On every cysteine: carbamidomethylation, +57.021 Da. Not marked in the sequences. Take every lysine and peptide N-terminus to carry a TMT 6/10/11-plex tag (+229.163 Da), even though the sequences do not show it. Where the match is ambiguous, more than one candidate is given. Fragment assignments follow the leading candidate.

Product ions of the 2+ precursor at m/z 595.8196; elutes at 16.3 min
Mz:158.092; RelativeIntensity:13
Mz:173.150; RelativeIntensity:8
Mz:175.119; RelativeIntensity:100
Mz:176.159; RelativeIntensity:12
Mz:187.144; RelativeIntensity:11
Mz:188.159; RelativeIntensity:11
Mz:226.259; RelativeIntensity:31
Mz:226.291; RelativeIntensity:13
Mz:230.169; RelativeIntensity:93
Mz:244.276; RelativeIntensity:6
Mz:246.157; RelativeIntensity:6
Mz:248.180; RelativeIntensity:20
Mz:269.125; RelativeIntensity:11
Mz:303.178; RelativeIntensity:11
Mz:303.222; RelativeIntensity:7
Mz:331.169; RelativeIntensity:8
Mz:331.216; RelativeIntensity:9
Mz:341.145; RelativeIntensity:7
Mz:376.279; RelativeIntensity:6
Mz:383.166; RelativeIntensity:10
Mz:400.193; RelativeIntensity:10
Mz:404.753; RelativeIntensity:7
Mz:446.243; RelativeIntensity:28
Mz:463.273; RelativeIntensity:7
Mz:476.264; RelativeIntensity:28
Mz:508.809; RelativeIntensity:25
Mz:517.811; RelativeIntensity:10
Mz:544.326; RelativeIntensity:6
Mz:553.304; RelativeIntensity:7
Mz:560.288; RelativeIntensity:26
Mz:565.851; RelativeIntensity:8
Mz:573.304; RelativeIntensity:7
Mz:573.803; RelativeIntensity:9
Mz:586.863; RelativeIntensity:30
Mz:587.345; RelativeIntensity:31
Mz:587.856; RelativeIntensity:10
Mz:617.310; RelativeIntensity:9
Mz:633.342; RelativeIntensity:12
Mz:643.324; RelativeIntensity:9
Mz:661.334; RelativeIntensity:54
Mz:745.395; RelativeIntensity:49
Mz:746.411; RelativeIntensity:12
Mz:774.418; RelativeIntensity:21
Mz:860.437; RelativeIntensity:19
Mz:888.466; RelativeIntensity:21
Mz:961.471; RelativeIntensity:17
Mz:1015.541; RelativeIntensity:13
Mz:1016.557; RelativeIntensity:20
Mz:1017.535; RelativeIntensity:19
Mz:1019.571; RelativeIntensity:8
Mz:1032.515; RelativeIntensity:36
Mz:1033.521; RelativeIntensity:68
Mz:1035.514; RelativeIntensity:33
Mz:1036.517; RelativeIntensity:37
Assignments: y1-NH3 = 158.092; y1 = 175.119; tag ion = 230.169; y2 = 303.178; a1 = 303.222; b1 = 331.216; y3-NH3 = 400.193; b2 = 446.243; b3 = 560.288; a4 = 633.342; b4-H2O = 643.324; b4 = 661.334; y6 = 745.395; b5 = 774.418; b6 = 888.466
Call: TDNTLNQR (confidence 99%)
Theoretical neutral mass: 1189.6254 Da; Explained intensity: 42%; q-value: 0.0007; Measured neutral mass: 1189.625 Da; Residues whose order the peaks leave open: none

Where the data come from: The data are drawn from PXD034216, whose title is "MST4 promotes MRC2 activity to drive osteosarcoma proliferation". The analysed material came from Homo sapiens. Cell pellets lysed in SDT buffer, FASP trypsin digestion, TMT 6-plex labelling, high-pH reverse-phase fractionation, nanoLC C18 separation, Orbitrap data-dependent top10 HCD acquisition in positive mode. Sample details: strain: SaOS-2; material: osteosarcoma cells; tmt mix: MST4 overexpression and empty vector control, three replicates each. Peptides were generated by digestion with trypsin. Instrument = Orbitrap Fusion; fragmentation = HCD.